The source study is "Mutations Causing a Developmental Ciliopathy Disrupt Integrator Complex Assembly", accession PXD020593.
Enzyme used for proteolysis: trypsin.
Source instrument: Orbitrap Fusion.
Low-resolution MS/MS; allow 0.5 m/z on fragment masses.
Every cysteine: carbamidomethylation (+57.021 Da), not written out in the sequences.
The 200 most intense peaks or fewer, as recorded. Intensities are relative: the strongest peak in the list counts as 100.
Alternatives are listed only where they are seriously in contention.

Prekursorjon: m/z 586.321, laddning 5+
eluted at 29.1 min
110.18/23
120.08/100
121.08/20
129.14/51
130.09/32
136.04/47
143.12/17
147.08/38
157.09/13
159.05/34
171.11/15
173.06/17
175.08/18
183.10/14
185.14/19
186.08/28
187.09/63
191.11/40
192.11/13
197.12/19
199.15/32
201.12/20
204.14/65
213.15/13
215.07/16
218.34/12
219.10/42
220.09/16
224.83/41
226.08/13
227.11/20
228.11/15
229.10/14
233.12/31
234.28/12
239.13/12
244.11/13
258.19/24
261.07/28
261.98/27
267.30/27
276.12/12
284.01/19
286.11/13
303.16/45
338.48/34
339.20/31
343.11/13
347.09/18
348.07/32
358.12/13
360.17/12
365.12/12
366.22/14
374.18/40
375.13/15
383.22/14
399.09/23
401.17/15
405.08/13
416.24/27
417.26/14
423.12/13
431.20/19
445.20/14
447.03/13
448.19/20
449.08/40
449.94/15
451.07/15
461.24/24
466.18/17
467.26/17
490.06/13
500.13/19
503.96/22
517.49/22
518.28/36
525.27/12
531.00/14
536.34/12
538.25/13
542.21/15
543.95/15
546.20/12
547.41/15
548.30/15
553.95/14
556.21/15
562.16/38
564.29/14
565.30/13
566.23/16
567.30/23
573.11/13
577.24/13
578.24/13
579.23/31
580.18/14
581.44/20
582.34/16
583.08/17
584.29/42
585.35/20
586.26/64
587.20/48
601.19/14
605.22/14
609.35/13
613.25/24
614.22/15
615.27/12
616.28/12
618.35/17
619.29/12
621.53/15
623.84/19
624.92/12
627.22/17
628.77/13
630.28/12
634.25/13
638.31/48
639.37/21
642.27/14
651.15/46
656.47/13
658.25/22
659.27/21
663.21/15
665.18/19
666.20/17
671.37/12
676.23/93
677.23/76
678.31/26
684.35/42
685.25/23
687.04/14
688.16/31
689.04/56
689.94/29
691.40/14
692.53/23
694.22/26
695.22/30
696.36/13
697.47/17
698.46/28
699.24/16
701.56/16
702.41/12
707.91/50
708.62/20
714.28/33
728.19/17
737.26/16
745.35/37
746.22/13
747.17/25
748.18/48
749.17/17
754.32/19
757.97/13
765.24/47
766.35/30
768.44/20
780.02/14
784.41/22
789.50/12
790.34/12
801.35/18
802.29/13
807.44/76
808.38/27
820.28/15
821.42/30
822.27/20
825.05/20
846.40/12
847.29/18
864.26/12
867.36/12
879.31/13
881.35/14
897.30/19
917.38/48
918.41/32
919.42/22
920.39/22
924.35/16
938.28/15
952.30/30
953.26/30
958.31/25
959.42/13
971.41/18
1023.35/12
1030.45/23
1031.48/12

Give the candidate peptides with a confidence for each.
QVHTLDAVLLSHPDAYHLGALPYLVGK - confident, 99%

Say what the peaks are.
147.08 [y_1], 204.14 [y_2], 303.16 [y_3], 416.24 [y_4], 676.23 [y_6], 917.38 [y_9], 1030.45 [y_10], 807.44 [y_15++], 651.15 [y_18+++], 365.12 [b_3], 466.18 [b_4], 694.22 [b_6], 765.24 [b_7], 864.26 [b_8], 347.09 [b_3-H2O], 348.07 [b_3-NH3 or b_6++], 579.23 [y_5 or b_5], 584.29 [y_16+++ or y_11++], 136.04 [Y immonium], 766.35 [b_7 iso1], 918.41 [y_9 iso1], 1031.48 [y_10 iso1]

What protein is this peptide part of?
Probable cleavage and polyadenylation specificity factor subunit 2 (Cpsf100, Q9V3D6, Drosophila melanogaster), residues 51 to 77.

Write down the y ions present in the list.
y1, y2, y3, y4, y6, y9, y10, y15 and y18.

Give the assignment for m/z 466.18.
m/z 466.18 corresponds to b_4, i.e. the first 4 residues (QVHT), charge 1+.